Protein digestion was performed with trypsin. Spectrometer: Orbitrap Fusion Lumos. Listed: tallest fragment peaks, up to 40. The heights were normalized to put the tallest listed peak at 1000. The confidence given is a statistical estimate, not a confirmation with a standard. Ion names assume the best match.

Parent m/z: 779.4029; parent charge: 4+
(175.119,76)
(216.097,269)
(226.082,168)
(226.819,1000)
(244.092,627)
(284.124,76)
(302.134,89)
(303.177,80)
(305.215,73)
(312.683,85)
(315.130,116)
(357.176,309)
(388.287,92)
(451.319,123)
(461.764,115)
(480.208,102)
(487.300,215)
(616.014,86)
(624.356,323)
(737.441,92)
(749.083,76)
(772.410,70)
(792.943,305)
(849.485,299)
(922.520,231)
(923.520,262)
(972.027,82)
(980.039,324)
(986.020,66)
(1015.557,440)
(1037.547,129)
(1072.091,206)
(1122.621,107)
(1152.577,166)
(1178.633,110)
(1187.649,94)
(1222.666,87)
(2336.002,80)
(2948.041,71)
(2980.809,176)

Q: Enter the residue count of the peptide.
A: Residues: 25.

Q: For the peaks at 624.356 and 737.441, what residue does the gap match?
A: Spacing 113.085 -> leucine or isoleucine (L/I), residue mass 113.084.

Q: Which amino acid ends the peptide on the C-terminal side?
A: R, arginine.

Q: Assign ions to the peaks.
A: 175.119: y1 +R, 303.177: y2 +Q, 487.300: y4 +AI, 624.356: y5 +H, 312.683: y5^2+, 737.441: y6 +I, 922.520: y8 +AN, 461.764: y8^2+, 1037.547: y9 +D, 1152.577: y10 +D, 792.943: y11^2+ +K(+304.21), 849.485: y12^2+ +L, 980.039: y14^2+ +NF, 1015.557: y15^2+ +A, 1072.091: y16^2+ +L, 1122.621: y17^2+ +T, 1222.666: y19^2+ +AE, 244.092: b2 +NE, 357.176: b3 +L, 1178.633: y18-NH3^2+, 226.082: b2-H2O, 216.097: a2, 284.124: internal-AET-H2O, 302.134: internal-AET, 315.130: internal-NEA, 305.215: intact tag, 923.520: y8 iso1

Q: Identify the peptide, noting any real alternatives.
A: NELNEAAETLANFLK(+304.21)DDANIHAIQR - 90%

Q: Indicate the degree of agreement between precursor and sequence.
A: Theory gives m/z 779.4089; the error is then -7.7 ppm.

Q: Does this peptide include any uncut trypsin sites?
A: 1, C-terminal to K15.

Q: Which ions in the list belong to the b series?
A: b2 and b3.

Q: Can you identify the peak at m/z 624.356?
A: The signal at m/z 624.356 is annotated y5: the last 5 residues (HAIQR), charge 1+.